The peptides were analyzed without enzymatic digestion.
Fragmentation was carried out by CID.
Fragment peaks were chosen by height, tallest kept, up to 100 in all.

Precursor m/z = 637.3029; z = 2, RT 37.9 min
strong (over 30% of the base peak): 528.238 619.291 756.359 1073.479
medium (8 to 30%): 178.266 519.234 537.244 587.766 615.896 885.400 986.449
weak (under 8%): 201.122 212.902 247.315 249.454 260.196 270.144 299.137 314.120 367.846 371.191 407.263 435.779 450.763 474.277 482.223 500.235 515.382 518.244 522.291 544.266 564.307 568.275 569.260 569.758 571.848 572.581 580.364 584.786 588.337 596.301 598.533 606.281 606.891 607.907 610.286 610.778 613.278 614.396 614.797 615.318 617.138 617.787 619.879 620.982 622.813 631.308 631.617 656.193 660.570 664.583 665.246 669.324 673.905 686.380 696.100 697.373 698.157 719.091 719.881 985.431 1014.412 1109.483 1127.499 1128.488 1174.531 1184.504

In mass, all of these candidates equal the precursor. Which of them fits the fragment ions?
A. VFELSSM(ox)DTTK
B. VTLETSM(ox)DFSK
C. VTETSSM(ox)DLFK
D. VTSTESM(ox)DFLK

Result: D, VTSTESM(ox)DFLK. Number of matched b and y ions: 3 for A, 6 for B, 11 for C and 15 for D.

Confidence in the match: secure, 99%
Annotation: b2 201.122, y2 260.196, b3-H2O 270.144, b4-H2O 371.191, y3 407.263, b5-H2O 500.235, b5 518.244, y4 522.291, y9-H2O++ 528.238, y9++ 537.244, y10++ 587.766, y5 669.324, y6 756.359, y7 885.400, y8 986.449, b9 1014.412, y9 1073.479, b10-H2O 1109.483, b10 1127.499, y10 1174.531